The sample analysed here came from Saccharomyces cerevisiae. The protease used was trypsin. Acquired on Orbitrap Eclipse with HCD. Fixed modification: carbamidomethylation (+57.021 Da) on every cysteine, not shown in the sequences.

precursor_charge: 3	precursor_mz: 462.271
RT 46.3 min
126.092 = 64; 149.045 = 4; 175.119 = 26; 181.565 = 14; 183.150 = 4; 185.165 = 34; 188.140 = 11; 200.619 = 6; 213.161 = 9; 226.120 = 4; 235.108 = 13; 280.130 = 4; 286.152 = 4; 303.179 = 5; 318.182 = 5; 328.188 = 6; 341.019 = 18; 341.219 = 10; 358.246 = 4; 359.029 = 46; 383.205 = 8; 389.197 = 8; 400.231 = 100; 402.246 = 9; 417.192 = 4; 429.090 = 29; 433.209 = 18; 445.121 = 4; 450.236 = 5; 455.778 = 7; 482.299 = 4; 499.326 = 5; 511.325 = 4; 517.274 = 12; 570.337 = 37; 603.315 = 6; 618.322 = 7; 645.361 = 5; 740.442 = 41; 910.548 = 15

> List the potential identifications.
LVDFK(ac)K(ac)K(ac)PQR, fairly high

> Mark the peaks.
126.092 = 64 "immonium K(ac)-NH3"; 149.045 = 4 "unknown"; 175.119 = 26 "y(1)"; 181.565 = 14 "unknown"; 183.150 = 4 "unknown"; 185.165 = 34 "a(2)"; 188.140 = 11 "unknown"; 200.619 = 6 "y(3) 2+"; 213.161 = 9 "b(2)"; 226.120 = 4 "internal-PQ"; 235.108 = 13 "unknown"; 280.130 = 4 "unknown"; 286.152 = 4 "y(2)-NH3"; 303.179 = 5 "y(2)"; 318.182 = 5 "internal-FK(ac)"; 328.188 = 6 "b(3)"; 341.019 = 18 "unknown"; 341.219 = 10 "internal-K(ac)K(ac)"; 358.246 = 4 "unknown"; 359.029 = 46 "unknown"; 383.205 = 8 "y(3)-NH3"; 389.197 = 8 "unknown"; 400.231 = 100 "y(3)"; 402.246 = 9 "unknown"; 417.192 = 4 "unknown"; 429.090 = 29 "unknown"; 433.209 = 18 "internal-DFK(ac)"; 445.121 = 4 "unknown"; 450.236 = 5 "unknown"; 455.778 = 7 "y(6) 2+"; 482.299 = 4 "unknown"; 499.326 = 5 "unknown"; 511.325 = 4 "internal-K(ac)K(ac)K(ac)"; 517.274 = 12 "unknown"; 570.337 = 37 "y(4)"; 603.315 = 6 "internal-DFK(ac)K(ac)"; 618.322 = 7 "unknown"; 645.361 = 5 "b(5)"; 740.442 = 41 "y(5)"; 910.548 = 15 "y(6)"

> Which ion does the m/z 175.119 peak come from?
m/z 175.119, ion y(1), the last residue (R), charge 1+.

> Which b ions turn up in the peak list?
b2, b3 and b5.